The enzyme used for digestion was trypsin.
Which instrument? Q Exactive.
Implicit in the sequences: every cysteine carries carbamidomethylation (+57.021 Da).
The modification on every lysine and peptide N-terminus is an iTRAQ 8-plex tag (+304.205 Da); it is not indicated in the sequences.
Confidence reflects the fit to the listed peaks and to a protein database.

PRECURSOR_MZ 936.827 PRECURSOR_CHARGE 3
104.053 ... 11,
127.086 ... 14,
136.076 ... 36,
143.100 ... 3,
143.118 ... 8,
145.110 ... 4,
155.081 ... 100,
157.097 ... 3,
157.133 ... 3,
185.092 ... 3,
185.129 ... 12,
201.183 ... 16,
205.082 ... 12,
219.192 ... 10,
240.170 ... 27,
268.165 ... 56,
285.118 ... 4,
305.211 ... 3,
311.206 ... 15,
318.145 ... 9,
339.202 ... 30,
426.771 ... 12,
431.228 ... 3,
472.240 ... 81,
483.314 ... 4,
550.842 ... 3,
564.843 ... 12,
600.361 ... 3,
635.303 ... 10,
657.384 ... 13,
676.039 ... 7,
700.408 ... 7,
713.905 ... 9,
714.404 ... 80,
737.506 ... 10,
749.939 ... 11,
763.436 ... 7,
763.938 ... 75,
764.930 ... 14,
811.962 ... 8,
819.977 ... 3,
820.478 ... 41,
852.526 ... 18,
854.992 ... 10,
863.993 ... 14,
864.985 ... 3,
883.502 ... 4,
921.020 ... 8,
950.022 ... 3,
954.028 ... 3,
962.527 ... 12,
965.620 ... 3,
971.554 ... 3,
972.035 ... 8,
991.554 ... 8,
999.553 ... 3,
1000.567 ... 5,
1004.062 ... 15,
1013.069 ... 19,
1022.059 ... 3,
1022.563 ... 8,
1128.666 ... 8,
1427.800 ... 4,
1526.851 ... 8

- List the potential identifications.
  KDLYANNVLSGGTTMYPGIAD
Estimated confidence: 99%
Competing matches: -

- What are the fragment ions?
  y2 205.08, y5 472.24, y6 635.30, b1 737.51, b2 852.53, b2^2 426.77, b3 965.62, b3^2 483.31, b4 1128.67, b4^2 564.84, b5^2 600.36, b6^2 657.38, b7 1427.80, b7^2 714.40, b8 1526.85, b8^2 763.94, b9^2 820.48, b10^2 863.99, b12^2 921.02, b13^2 971.55, b14^2 1022.06, b9-NH3^2 811.96, b10-H2O^2 854.99, b11-H2O^2 883.50, b13-H2O^2 962.53, b14-H2O^2 1013.07, internal PG-CO 127.09, internal PG 155.08, internal IA-CO 157.13, internal IA 185.13, internal PGI 268.17, internal YPG 318.15, internal PGIA 339.20, internal YPGI 431.23, imm M 104.05, imm Y 136.08, tag ion 305.21

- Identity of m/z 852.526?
  m/z 852.526, ion b2, the first 2 residues (KD), charge 1+.

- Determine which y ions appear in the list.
  y2, y5 and y6.

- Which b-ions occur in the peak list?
  b1, b2, b3, b4, b5, b6, b7, b8, b9, b10, b12, b13 and b14.

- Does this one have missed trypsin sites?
  Count: 1. Location: after K1.